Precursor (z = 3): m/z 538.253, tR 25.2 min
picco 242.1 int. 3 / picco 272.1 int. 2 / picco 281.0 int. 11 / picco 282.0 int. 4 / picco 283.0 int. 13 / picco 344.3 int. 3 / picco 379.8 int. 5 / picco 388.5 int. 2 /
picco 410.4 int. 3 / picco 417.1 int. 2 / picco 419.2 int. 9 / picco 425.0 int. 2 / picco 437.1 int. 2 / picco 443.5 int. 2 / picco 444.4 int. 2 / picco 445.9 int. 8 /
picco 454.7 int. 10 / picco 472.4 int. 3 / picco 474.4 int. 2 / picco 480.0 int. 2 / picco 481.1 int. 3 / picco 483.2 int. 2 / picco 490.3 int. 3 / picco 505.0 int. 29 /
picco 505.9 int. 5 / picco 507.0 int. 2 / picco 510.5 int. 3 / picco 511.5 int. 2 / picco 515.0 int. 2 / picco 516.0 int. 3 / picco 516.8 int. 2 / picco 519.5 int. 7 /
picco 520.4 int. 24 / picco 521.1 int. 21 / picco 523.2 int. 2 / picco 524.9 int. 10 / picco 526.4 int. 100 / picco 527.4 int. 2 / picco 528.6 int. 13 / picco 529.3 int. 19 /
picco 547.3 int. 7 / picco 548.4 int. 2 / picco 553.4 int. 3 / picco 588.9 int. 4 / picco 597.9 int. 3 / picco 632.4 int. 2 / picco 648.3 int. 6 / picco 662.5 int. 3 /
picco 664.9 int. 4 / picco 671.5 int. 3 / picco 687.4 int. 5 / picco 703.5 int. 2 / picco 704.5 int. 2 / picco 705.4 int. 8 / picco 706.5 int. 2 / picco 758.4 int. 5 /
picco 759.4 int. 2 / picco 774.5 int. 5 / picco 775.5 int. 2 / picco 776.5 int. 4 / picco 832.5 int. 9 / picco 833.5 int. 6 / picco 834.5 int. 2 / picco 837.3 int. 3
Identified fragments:
490.3: y4
547.3: y5
648.3: y6
705.4: y7
776.5: y8
837.3: b8
454.7: b9^2+
597.9: b13^2+
671.5: b14^2+
529.3: y5-18
687.4: y7-18
524.9: b11-18^2+
419.2: y3 or b8^2+
548.4: y5 isotope
706.5: y7 isotope
Putative peptide: EHGAQEGQAGTGAFPR
How sure: firm
Lower-ranked matches: nothing close
Molecular formula: C67H101N23O24
Theoretical neutral mass: 1611.7390 Da
Bond coverage: 7 of 15
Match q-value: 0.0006

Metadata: Cleavage enzyme: trypsin. Recorded with CID fragmentation (instrument: LTQ Orbitrap Velos). Fragment m/z values are accurate only to about 0.5.